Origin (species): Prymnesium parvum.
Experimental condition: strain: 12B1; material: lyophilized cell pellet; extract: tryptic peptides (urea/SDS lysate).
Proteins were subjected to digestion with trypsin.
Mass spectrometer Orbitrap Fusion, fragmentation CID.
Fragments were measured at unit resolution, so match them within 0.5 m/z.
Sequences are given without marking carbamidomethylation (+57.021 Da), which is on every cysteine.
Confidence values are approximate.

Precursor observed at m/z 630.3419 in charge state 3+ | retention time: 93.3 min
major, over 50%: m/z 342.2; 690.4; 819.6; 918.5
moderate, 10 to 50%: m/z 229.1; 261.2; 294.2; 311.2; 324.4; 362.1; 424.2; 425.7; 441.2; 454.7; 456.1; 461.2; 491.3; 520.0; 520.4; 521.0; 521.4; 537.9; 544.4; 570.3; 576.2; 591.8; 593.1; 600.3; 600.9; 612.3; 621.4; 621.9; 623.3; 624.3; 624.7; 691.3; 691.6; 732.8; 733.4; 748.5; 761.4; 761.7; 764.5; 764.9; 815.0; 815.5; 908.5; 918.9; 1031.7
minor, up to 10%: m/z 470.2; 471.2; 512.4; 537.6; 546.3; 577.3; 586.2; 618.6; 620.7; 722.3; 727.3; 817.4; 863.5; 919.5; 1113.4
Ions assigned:
520.4	y4
690.4	y6 +GL
761.4	y7 +A
908.5	y8 +F
454.7	y8²⁺
764.9	y14²⁺
815.0	y15²⁺ +T
261.2	b2 +YP
362.1	b3 +T
294.2	b5²⁺ +PK
491.3	b9²⁺
600.3	b11²⁺ +FA
441.2	b4-H2O
570.3	b5-NH3 or y16-H2O³⁺
624.7	parent-H2O³⁺
691.3	y6 M+1
Assignment: YPTPKPPAEFAGLPYLK (99%)
Formula: C93H137N19O23 | Intensity explained: 30% | Cleavages seen: 7 of 16 | From protein: peptidylprolyl isomerase (AB1Y20_021047, A0AB34JJ14) | Location: 204-220 | Species: Prymnesium parvum | Neutral mass: 1888.004 Da